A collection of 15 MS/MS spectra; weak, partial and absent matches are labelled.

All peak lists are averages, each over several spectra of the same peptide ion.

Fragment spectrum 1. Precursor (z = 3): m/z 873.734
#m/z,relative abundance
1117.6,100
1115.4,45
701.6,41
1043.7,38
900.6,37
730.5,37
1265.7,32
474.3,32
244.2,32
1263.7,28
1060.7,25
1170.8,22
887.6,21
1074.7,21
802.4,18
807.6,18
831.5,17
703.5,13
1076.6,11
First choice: TPQM[Oxidation]GWNSWNHFGC[Carbamidomethyl]GINENLIK
How sure: medium
Other possibilities: TPQMGW[Oxidation]NSWNHFGC[Carbamidomethyl]GINENLIK [very low]
Localization is not certain.
Assignments, taking the likeliest candidate: 1117.6 y10; 701.6 y12²⁺; 900.6 y8; 730.5 y6; 474.3 b4; 244.2 y4²⁺; 1060.7 y9; 831.5 b7; 1076.6 a9

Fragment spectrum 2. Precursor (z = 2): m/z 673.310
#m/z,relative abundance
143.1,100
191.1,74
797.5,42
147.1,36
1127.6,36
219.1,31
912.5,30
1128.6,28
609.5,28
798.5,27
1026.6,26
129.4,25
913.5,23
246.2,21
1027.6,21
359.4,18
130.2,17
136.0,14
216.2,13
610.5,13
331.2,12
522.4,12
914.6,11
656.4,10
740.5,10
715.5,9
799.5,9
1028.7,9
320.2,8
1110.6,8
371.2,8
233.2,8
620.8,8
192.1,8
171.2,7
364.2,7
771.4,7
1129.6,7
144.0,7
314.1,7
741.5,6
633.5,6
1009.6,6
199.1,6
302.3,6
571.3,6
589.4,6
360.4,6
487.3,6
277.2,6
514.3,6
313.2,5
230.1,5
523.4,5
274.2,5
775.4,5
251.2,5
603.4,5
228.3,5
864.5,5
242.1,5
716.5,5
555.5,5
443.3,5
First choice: SMTNDGMSYLVK
How sure: high
Other possibilities: none in contention
Molecular formula: C56H92N14O20S2; Bonds covered: 10 of 11
Assignments: 191.1 a2; 797.5 y7; 147.1 y1; 1127.6 y10; 219.1 b2; 912.5 y8; 1128.6 y10 iso1; 609.5 y5; 798.5 y7 iso1; 1026.6 y9; 246.2 y2; 1027.6 y9 iso1; 359.4 y3; 610.5 y5 iso1; 522.4 y4; 740.5 y6; 320.2 b3; 1110.6 y10-NH3; 1009.6 y9-NH3; 302.3 b3-H2O; 589.4 b6-NH3; 360.4 y3 iso1; 523.4 y4 iso1; 228.3 y2-H2O

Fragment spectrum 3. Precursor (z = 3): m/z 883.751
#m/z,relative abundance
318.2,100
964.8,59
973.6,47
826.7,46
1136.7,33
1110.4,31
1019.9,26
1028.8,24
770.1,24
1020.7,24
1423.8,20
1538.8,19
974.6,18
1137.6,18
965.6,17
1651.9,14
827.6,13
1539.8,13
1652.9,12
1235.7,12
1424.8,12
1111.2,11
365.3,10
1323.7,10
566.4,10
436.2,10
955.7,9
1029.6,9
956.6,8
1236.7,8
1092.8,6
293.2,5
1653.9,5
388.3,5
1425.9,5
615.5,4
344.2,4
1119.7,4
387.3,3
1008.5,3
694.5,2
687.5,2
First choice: SDDLYQYILDTSVYPREPESMK
How sure: high
Other possibilities: none in contention
Molecular formula: C117H177N27O41S; Bonds covered: 11 of 21
Assignments: 318.2 b3; 964.8 y16²⁺; 973.6 y8; 826.7 y14²⁺; 1136.7 y9; 1110.4 y18²⁺; 1028.8 y17²⁺; 770.1 y13²⁺; 1423.8 y12; 1538.8 y13; 974.6 y8 iso1; 1137.6 y9 iso1; 1651.9 y14; 1539.8 y13 iso1; 1652.9 y14 iso1; 1235.7 y10; 1424.8 y12 iso1; 365.3 y3; 566.4 a5; 955.7 y16-H2O²⁺ or y8-H2O; 1236.7 y10 iso1; 1119.7 y9-NH3; 694.5 a6

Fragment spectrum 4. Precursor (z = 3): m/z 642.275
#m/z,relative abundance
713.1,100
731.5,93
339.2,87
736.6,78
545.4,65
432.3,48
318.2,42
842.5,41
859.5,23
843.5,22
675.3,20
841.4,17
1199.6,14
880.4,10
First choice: S[Phospho]PGDPKEQM[Oxidation]QGELNNGK
How sure: fairly high
Other possibilities: none in contention
Molecular formula: C74H122N23O33PS; Bonds covered: 5 of 16
Assignments: 731.5 y7; 339.2 b4-H3PO4; 545.4 y5; 432.3 y4; 318.2 y3; 842.5 y8-NH3; 859.5 y8; 843.5 y8-NH3 iso1

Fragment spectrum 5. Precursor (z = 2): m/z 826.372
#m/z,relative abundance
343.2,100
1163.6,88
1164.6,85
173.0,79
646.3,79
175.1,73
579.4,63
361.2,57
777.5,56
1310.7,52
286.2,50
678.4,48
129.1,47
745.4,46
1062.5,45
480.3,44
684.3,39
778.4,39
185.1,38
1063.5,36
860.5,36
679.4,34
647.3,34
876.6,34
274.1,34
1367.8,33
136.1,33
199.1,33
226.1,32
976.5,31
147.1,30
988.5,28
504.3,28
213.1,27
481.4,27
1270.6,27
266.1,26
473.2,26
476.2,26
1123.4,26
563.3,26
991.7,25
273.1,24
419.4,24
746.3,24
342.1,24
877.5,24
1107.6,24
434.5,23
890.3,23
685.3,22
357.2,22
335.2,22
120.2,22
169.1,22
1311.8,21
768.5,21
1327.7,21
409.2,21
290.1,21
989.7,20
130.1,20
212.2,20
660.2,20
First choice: SS[Phospho]SFGDDVVVVAAYR
How sure: low
Other possibilities: S[Phospho]SSFGDDVVVVAAYR [very low]; SSS[Phospho]FGDDVVVVAAYR [very low]
Localization is not certain.
Assignments, taking the likeliest candidate: 1163.6 y11; 175.1 y1; 579.4 y5; 1310.7 y12; 678.4 y6; 480.3 y4; 876.6 y8; 136.1 imm Y; 563.3 b6-H3PO4; 991.7 y9; 342.1 b3; 877.5 y8 iso1; 120.2 imm F; 1311.8 y12 iso1; 409.2 y3

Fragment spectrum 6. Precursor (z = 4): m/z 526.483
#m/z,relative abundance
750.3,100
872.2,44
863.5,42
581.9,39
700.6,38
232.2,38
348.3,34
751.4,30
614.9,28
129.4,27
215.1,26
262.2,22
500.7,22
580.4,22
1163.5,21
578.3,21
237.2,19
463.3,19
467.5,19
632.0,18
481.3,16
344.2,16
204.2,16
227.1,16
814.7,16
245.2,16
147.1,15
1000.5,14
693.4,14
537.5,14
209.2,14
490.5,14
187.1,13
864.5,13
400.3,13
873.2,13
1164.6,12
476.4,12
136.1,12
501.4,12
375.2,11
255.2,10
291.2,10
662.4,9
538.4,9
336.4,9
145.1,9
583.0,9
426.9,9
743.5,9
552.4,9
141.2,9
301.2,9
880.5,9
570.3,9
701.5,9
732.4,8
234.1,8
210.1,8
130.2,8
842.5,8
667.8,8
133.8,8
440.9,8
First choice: TC[Carbamidomethyl]VDEVHVYHLGDDDGSGK
How sure: high
Other possibilities: none in contention
Molecular formula: C87H131N25O34S; Bonds covered: 16 of 18
Assignments: 750.3 y8; 872.2 y16²⁺; 863.5 y9; 581.9 y16³⁺; 700.6 y13²⁺; 232.2 y5²⁺; 348.3 y4; 751.4 y8 iso1; 262.2 b2; 500.7 y10²⁺ or y14³⁺; 1163.5 y11; 578.3 y6; 463.3 y5; 632.0 y12²⁺; 204.2 y2; 814.7 y15²⁺; 147.1 y1; 1000.5 y10; 693.4 y7; 187.1 y2-NH3; 864.5 y9 iso1; 1164.6 y11 iso1; 476.4 b4; 136.1 imm Y; 291.2 y3; 552.4 b9²⁺; 234.1 a2

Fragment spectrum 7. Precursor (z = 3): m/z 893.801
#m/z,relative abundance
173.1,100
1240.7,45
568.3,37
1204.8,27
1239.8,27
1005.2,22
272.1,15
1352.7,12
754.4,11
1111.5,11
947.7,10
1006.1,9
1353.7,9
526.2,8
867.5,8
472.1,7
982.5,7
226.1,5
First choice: SLADGVQDEVAEIIKEDLWPNPLK
How sure: fairly high
Other possibilities: none in contention
Molecular formula: C120H191N29O40; Bonds covered: 9 of 23
Assignments: 173.1 a2; 568.3 y5; 1204.8 y21²⁺; 1239.8 y10 or y22²⁺; 1005.2 y17²⁺; 272.1 b3; 1352.7 y11; 754.4 y6; 1111.5 y9; 947.7 y16²⁺; 1353.7 y11 iso1; 526.2 b6-NH3 or y13-H2O³⁺; 867.5 y7; 982.5 y8

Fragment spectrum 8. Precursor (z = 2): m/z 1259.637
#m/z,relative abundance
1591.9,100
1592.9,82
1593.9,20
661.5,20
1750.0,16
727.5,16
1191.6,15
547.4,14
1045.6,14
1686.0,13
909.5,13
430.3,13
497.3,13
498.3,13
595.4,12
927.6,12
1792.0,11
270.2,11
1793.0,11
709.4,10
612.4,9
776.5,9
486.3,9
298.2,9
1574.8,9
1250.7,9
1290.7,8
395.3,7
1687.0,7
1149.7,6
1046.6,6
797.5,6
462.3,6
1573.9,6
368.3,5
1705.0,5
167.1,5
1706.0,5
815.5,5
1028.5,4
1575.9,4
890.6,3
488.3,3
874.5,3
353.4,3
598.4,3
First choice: TNVDPSISIPGFVSSQIDNPTTTK
How sure: fairly high
Other possibilities: none in contention
Molecular formula: C109H176N28O40; Bonds covered: 9 of 23
Assignments: 1591.9 y15; 1592.9 y15 iso1; 661.5 y6; 727.5 b7; 1191.6 y11; 547.4 y5; 909.5 b9-H2O; 430.3 b4; 927.6 b9; 1792.0 y17; 1793.0 y17 iso1; 709.4 b7-H2O; 776.5 y7; 298.2 b3-NH3; 1574.8 y15-NH3; 1250.7 prec-H2O²⁺; 1290.7 y12; 797.5 b8-NH3; 1573.9 y15-H2O; 1705.0 y16; 1706.0 y16 iso1; 1575.9 y15-NH3 iso1

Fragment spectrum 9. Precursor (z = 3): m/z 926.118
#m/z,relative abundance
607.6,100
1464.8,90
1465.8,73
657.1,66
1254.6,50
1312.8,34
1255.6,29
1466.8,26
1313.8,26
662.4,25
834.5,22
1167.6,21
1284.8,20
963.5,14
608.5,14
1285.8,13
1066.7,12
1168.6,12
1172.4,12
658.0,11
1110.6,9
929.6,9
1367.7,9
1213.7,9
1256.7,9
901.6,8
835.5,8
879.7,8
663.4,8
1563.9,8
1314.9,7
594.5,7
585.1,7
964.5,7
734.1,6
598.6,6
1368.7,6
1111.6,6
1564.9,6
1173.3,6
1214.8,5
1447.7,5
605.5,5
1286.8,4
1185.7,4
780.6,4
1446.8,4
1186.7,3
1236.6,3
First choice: VGYNPDK[Acetyl]IHFVPISGFEGDNMIER
How sure: medium
Other possibilities: [Acetyl]-VGYNPDKIHFVPISGFEGDNMIER [very low]
Localization is not certain.
Assignments, taking the likeliest candidate: 607.6 b10²⁺; 1464.8 y13; 1465.8 y13 iso1; 657.1 b11²⁺; 1254.6 y11; 1312.8 b11; 1255.6 y11 iso1; 1313.8 b11 iso1; 662.4 y5; 834.5 y7; 1167.6 y10; 1284.8 a11; 963.5 y8; 1066.7 b9; 1168.6 y10 iso1; 1172.4 y20²⁺; 1110.6 y9; 929.6 b8; 1367.7 y12; 1213.7 b10; 901.6 a8; 835.5 y7 iso1; 663.4 y5 iso1; 1563.9 y14; 964.5 y8 iso1; 1368.7 y12 iso1; 1111.6 y9 iso1; 1564.9 y14 iso1; 1214.8 b10 iso1; 1447.7 y13-NH3; 1185.7 a10; 1446.8 y13-H2O; 1236.6 y11-H2O

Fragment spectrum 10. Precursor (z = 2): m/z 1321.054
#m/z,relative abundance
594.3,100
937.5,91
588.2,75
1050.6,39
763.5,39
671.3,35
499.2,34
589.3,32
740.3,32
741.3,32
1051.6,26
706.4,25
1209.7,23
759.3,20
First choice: SGSMDGATS[Phospho]PFEGESALSSGLPDYAK
How sure: low
Other possibilities: SGS[Phospho]MDGATSPFEGESALSSGLPDYAK [very low]; S[Phospho]GSMDGATSPFEGESALSSGLPDYAK [very low]
Localization is not certain.
Assignments, taking the likeliest candidate: 937.5 y9; 588.2 b7-H2O; 1050.6 y10; 763.5 y7; 589.3 b7-H2O iso1; 1051.6 y10 iso1; 706.4 y6

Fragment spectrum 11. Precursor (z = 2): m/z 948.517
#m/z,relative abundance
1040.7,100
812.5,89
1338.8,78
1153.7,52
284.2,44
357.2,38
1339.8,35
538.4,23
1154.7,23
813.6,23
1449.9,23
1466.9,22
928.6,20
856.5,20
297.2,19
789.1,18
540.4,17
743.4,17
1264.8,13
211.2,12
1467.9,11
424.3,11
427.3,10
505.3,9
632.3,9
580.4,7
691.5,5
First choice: TSLQQGQILDVPLPVC[Carbamidomethyl]K
How sure: fairly high
Other possibilities: none in contention
Molecular formula: C83H142N22O26S; Bonds covered: 5 of 16
Assignments: 1040.7 y9; 812.5 y7; 1338.8 y12; 1153.7 y10; 284.2 b3-H2O; 1339.8 y12 iso1; 1154.7 y10 iso1; 813.6 y7 iso1; 1449.9 y13-NH3; 1466.9 y13; 856.5 b8; 789.1 y14-H2O²⁺; 540.4 b5-H2O; 743.4 b7; 1264.8 y11-NH3; 1467.9 y13 iso1

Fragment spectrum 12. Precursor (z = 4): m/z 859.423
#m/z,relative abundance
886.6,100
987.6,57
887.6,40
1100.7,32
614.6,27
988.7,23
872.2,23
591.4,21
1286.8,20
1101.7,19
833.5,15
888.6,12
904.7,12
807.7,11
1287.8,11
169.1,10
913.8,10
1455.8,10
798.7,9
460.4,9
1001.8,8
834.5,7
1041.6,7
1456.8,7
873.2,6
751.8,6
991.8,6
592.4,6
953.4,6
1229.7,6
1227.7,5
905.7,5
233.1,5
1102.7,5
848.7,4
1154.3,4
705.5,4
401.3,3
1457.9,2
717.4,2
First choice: RISLSEFHAADEVWTTGTM[Oxidation]GEITPVVMIDGR
How sure: fairly high
Other possibilities: none in contention
Molecular formula: C149H236N40O49S2; Bonds covered: 13 of 30
Assignments: 886.6 y8; 987.6 y9; 887.6 y8 iso1; 1100.7 y10; 614.6 b11²⁺; 988.7 y9 iso1; 872.2 b15²⁺; 591.4 y5; 1286.8 y12; 1101.7 y10 iso1; 833.5 b7; 1287.8 y12 iso1; 913.8 b16-H2O²⁺; 1455.8 b13; 460.4 y4; 1001.8 b18²⁺; 834.5 b7 iso1; 1041.6 b9; 1456.8 b13 iso1; 592.4 y5 iso1; 1229.7 y11; 1227.7 b11

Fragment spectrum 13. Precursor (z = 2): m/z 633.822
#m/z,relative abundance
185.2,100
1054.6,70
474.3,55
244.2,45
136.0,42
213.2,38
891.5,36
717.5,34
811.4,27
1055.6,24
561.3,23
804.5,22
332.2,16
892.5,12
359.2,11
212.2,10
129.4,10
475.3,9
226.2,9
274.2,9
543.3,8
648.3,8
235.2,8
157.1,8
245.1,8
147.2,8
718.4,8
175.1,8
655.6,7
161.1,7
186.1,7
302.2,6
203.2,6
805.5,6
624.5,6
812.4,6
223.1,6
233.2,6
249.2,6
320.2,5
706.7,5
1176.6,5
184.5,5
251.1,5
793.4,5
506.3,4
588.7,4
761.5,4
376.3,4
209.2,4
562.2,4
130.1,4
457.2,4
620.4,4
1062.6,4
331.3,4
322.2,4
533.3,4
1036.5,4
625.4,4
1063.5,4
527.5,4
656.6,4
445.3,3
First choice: VIYSSPNFDPK
How sure: high
Other possibilities: none in contention
Molecular formula: C59H87N13O18; Bonds covered: 9 of 10
Assignments: 185.2 a2; 1054.6 y9; 244.2 y2; 136.0 imm Y; 213.2 b2; 891.5 y8; 717.5 y6; 1055.6 y9 iso1; 804.5 y7; 892.5 y8 iso1; 359.2 y3; 226.2 y2-H2O; 147.2 y1; 718.4 y6 iso1; 805.5 y7 iso1; 506.3 y4; 761.5 b7; 376.3 b3; 130.1 y1-NH3; 620.4 y5; 1036.5 y9-H2O; 445.3 b4-H2O

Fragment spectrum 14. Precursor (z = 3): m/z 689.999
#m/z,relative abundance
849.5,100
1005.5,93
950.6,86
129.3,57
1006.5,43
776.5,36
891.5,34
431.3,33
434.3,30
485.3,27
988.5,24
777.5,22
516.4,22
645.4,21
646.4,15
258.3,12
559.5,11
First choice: RLVDYSDTINDENVEASK
How sure: fairly high
Other possibilities: none in contention
Molecular formula: C86H138N24O35; Bonds covered: 6 of 17
Assignments: 849.5 b7; 1005.5 y9; 950.6 b8; 129.3 a1 or y1-H2O; 1006.5 y9 iso1; 776.5 y7; 891.5 y8; 434.3 y4; 988.5 y9-NH3; 777.5 y7 iso1; 516.4 y5-NH3

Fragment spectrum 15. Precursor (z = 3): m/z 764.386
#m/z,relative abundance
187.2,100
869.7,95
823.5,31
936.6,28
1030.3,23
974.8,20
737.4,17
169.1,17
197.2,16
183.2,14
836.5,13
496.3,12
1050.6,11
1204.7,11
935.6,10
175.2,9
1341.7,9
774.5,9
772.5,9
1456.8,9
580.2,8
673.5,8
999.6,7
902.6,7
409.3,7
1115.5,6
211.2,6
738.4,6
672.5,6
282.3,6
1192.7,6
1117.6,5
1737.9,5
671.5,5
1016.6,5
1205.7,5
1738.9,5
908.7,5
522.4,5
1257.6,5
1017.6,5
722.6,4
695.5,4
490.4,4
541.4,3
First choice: TIEPIPALDHSTIEYDTFTK
How sure: high
Other possibilities: none in contention
Molecular formula: C104H159N23O35; Bonds covered: 10 of 19
Assignments: 187.2 a2; 869.7 y15²⁺; 1030.3 y18-H2O²⁺; 974.8 y17²⁺; 197.2 b2-H2O; 496.3 y4; 1204.7 y10; 1341.7 y11; 774.5 y6; 1456.8 y12; 580.2 y15³⁺; 999.6 y8-NH3; 1117.6 y9; 1737.9 y15; 671.5 y11²⁺; 1016.6 y8; 1205.7 y10 iso1; 1738.9 y15 iso1; 722.6 b7

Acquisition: The sample was sourced from Zea mays. Dissociation method: HCD. Fragment m/z values are accurate only to about 0.5.